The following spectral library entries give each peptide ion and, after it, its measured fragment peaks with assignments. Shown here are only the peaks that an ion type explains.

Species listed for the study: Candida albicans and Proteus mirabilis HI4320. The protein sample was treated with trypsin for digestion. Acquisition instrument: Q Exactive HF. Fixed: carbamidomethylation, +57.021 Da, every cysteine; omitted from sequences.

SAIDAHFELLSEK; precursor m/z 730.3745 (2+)
120.081,31 F immonium
129.103,88 y1-H2O
130.086,63 y1-NH3
131.082,44 a2
147.113,100 y1
159.076,55 b2
209.103,20 int AH
229.118,25 int ID
258.145,53 y2-H2O
324.131,37 int DAH
363.188,70 y3
471.199,23 int DAHF
595.288,26 b6
718.396,34 y6
865.460,36 y7
871.389,42 b8
Posterior probability: 99%

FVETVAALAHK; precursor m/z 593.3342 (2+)
120.081,100 F immonium
129.102,16 y1-H2O
130.087,13 y1-NH3
147.113,14 y1
157.134,6 int AL-CO
173.129,6 int TV-CO
183.114,3 int TV-H2O
185.130,3 int AL
201.125,5 int TV
209.104,9 int AH
219.150,68 a2
229.120,6 int VE
242.152,3 int VAA
247.145,18 b2
256.166,8 int AAL
266.162,10 y2-H2O
284.173,24 y2
322.189,3 int LAH
355.208,11 y3
393.226,3 int ALAH
459.225,4 b4-H2O
468.299,5 y4
539.326,8 y5
610.369,14 y6
709.444,6 y7
810.485,7 y8
939.528,11 y9
Posterior probability: 99%